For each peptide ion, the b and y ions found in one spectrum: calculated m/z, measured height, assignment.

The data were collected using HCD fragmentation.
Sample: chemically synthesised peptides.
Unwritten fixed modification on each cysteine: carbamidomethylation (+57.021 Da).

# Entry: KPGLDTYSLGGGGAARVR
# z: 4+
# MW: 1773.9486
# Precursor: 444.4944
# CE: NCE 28
#m/z,height,ion
175.119,2,y1+
226.155,1,b2+
229.473,1,y7+++
248.481,1,y8+++
267.488,1,y9+++
274.187,1,y2+
283.176,1,b3+
286.685,1,y5++
305.182,2,y10+++
315.196,1,y6++
334.193,1,y11+++
343.706,3,y7++
372.217,12,y8++
388.203,1,b7++
388.548,1,y12+++
396.261,1,b4+
400.728,100,y9++
431.719,1,b8++
457.270,22,y10++
500.786,32,y11++
511.287,2,b5+
549.625,1,y17+++
582.318,1,y12++
612.335,10,b6+
632.841,1,y13++
743.427,1,y8+
775.398,5,b7+
775.408,5,y16++
800.449,1,y9+
862.430,7,b8+
975.515,1,b9+

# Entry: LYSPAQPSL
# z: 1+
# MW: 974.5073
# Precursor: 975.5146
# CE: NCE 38
#m/z,height,ion
132.102,8,y1+
219.134,88,y2+
277.155,67,b2+
316.187,100,y3+
364.187,33,b3+
444.245,5,y4+
461.239,6,b4+
532.277,7,b5+
612.335,5,y6+

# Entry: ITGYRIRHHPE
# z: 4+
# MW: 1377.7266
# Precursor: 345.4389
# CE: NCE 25
#m/z,height,ion
148.060,2,y1+
215.139,1,b2+
245.113,69,y2+
352.708,1,b6++
382.172,1,y3+
388.872,10,y9+++
394.712,1,y6++
422.555,100,y10+++
430.759,2,b7++
472.762,1,y7++
499.288,4,b8++
519.231,1,y4+
554.294,1,y8++
567.818,1,b9++
582.805,4,y9++
591.325,1,b5+
704.409,1,b6+
860.510,1,b7+

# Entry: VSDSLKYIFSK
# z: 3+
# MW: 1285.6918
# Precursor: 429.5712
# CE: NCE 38
#m/z,height,ion
147.113,71,y1+
187.108,14,b2+
234.145,100,y2+
381.213,70,y3+
493.289,18,y8++
494.297,33,y4+
550.803,6,y9++
657.361,54,y5+
785.456,41,y6+
898.540,10,y7+

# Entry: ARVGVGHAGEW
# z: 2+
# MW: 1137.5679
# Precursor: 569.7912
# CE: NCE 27
#m/z,height,ion
205.097,9,y1+
228.146,2,b2+
327.214,1,b3+
334.140,2,y2+
339.196,12,b7++
374.714,16,b8++
384.235,1,b4+
391.161,3,y3+
403.225,13,b9++
462.198,7,y4+
467.746,100,b10++
483.304,5,b5+
534.273,1,y10++
540.325,5,b6+
599.257,3,y5+
656.279,4,y6+
677.384,21,b7+
748.421,10,b8+
755.347,1,y7+
805.443,6,b9+
812.369,2,y8+
911.437,4,y9+
934.485,6,b10+

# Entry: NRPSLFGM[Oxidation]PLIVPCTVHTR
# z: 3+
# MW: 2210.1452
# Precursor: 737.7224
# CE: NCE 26
#m/z,height,ion
175.119,3,y1+
271.151,6,b2+
276.167,1,y2+
386.709,3,b7++
413.226,1,y3+
435.716,34,y7++
460.226,22,b8++
485.250,12,y8++
508.753,11,b9++
541.792,1,y9++
565.295,44,b10++
568.320,4,b5+
613.342,4,y5+
621.837,33,b11++
646.861,13,y11++
671.371,12,b12++
715.389,6,b6+
772.410,11,b7+
799.913,4,b14++
870.425,100,y7+
919.445,38,b8+
969.493,39,y8+
1082.578,20,y9+
1129.582,9,b10+
1195.662,1,y10+
1242.666,6,b11+
1292.714,7,y11+
1341.735,7,b12+

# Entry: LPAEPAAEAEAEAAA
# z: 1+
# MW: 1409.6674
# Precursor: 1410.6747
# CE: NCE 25
#m/z,height,ion
411.224,11,b4+
579.314,14,b6+
650.351,28,b7+
779.393,45,b8+
850.430,41,b9+
979.473,65,b10+
1000.458,49,y11+
1050.510,61,b11+
1179.553,83,b12+
1250.590,100,b13+
1321.627,95,b14+

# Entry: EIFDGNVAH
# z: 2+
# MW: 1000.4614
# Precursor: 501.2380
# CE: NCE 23
#m/z,height,ion
156.077,13,y1+
227.114,15,y2+
243.134,36,b2+
306.640,1,y6++
326.182,9,y3+
380.175,88,y7++
390.202,3,b3+
436.717,4,y8++
440.225,6,y4+
497.247,60,y5+
505.229,2,b4+
612.274,77,y6+
676.294,1,b6+
759.342,100,y7+
775.362,1,b7+
846.399,1,b8+
872.426,1,y8+

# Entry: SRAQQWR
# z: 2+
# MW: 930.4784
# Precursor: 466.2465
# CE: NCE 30
#m/z,height,ion
175.119,99,y1+
244.140,18,b2+
286.151,4,b5++
315.178,9,b3+
361.198,15,y2+
379.191,3,b6++
422.730,4,y6++
443.236,51,b4+
489.257,18,y3+
571.295,58,b5+
617.315,25,y4+
688.353,100,y5+
757.374,31,b6+

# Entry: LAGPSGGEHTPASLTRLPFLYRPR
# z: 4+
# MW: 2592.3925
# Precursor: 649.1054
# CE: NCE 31
#m/z,height,ion
175.119,2,y1+
185.128,34,b2+
242.150,13,b3+
272.172,2,y2+
339.203,1,b4+
426.235,1,b5+
454.217,2,b10++
474.774,1,y7++
483.256,2,b6+
562.998,21,y14+++
591.336,1,y4+
596.681,13,y15+++
642.367,15,y16+++
669.320,2,b8+
685.381,5,y17+++
704.388,16,y18+++
723.396,25,y19+++
752.406,38,y20+++
759.949,2,y12++
784.757,34,y21+++
795.467,2,y13++
803.764,100,y22+++
806.379,3,b9+
823.436,2,b17++
827.443,46,y23+++
843.994,33,y14++
894.518,7,y15++
907.427,2,b10+
963.047,4,y16++
1128.106,2,y20++

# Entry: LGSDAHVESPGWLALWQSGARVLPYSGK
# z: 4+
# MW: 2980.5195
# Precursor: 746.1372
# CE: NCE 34
#m/z,height,ion
147.113,21,y1+
171.113,13,b2+
204.134,39,y2+
258.145,3,b3+
291.166,65,y3+
373.172,3,b4+
444.209,2,b5+
448.709,2,b9++
454.230,13,y4+
483.593,2,y13+++
497.235,2,b10++
521.288,2,y14+++
524.301,4,y10++
525.746,5,b11++
551.282,100,y5+
567.817,18,y11++
581.268,24,b6+
618.786,38,b12++
631.846,42,y12++
664.366,14,y6+
675.328,18,b13++
680.336,28,b7+
696.046,2,y19+++
710.846,8,b14++
724.886,91,y13++
763.435,2,y7+
781.428,57,y14++
809.379,20,b8+
816.946,81,y15++
860.428,2,b16++
873.489,26,y16++
896.411,30,b9+
919.536,2,y8+
966.528,4,y17++
990.573,2,y9+
995.039,3,y18++
1043.565,3,y19++
1047.595,9,y10+
1050.485,46,b11+
1134.627,23,y11+
1236.564,28,b12+
1262.685,16,y12+
1349.648,2,b13+
1420.686,3,b14+
1448.765,6,y13+

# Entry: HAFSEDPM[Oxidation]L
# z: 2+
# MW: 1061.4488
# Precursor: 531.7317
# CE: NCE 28
#m/z,height,ion
132.102,9,y1+
209.103,17,b2+
279.137,9,y2+
344.140,5,b6++
356.172,6,b3+
376.190,38,y3+
392.667,28,b7++
443.204,2,b4+
466.184,5,b8++
491.217,3,y4+
572.246,6,b5+
687.273,100,b6+
784.326,7,b7+
931.361,14,b8+

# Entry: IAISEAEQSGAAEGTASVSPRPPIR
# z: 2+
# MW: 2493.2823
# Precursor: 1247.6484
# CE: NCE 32
#m/z,height,ion
175.119,57,y1+
185.128,13,b2+
385.245,8,b4+
482.309,100,y4+
514.287,7,b5+
585.324,8,b6+
619.354,18,y12++
714.367,13,b7+
735.462,19,y6+
754.913,9,y15++
783.423,15,y16++
822.494,13,y7+
826.939,8,y17++
842.425,14,b8+
890.969,88,y18++
929.457,11,b9+
955.490,7,y19++
991.008,66,y20++
1055.524,6,b22++
1057.516,10,b11+
1079.632,5,y10+
1099.046,12,y22++
1128.553,6,b12+
1155.588,10,y23++
1191.106,6,y24++
1237.701,48,y12+
1257.596,14,b13+

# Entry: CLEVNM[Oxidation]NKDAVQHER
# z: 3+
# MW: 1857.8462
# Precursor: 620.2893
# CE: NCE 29
#m/z,height,ion
175.119,27,y1+
304.162,9,y2+
370.196,25,y6++
441.220,22,y3+
548.778,27,y9++
569.279,55,y4+
622.296,30,y10++
668.347,17,y5+
679.318,100,y11++
728.852,79,y12++
739.385,25,y6+
793.373,42,y13++
854.411,26,y7+